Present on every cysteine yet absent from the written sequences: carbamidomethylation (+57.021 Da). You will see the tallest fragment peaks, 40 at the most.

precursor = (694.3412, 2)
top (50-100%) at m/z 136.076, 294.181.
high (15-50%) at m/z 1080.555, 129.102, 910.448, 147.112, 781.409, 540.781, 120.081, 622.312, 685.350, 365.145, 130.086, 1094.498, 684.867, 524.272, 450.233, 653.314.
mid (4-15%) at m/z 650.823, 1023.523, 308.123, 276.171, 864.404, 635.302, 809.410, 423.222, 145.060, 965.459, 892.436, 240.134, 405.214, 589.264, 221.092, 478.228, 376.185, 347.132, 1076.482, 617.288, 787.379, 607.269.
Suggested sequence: SGYGLEKETEFK 0.99
Modified residues: none
Precursor mass error: +0.8 ppm
Intensity explained: 88%
Bond coverage: 11 of 11
From protein: Imidazolonepropionase (hutI, A0ABN3ZFY3)
Protein's organism: Bacillus atrophaeus
Neutral mass: 1386.668 Da
Peaks accounted for:
* 147.112 = y1
* 294.181 = y2
* 423.222 = y3
* 524.272 = y4
* 653.314 = y5
* 781.409 = y6
* 910.448 = y7
* 1080.555 = y9
* 540.781 = y9++
* 622.312 = y10++
* 650.823 = y11++
* 145.060 = b2
* 308.123 = b3
* 365.145 = b4
* 478.228 = b5
* 607.269 = b6
* 864.404 = b8
* 965.459 = b9
* 1094.498 = b10
* 129.102 = y1-H2O
* 130.086 = y1-NH3
* 276.171 = y2-H2O
* 405.214 = y3-H2O
* 635.302 = y5-H2O
* 892.436 = y7-H2O
* 347.132 = b4-H2O
* 589.264 = b6-H2O
* 1076.482 = b10-H2O
* 450.233 = a5
* 221.092 = internal GY
* 120.081 = Imm-F
* 136.076 = Imm-Y

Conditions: The sample derives from Bacillus atrophaeus ATCC 9372. The sample: strain: ATCC 9372; material: spores; extract: SDS-PAGE single band, trypsin digest. Digest: trypsin. The spectra were recorded on Q Exactive HF.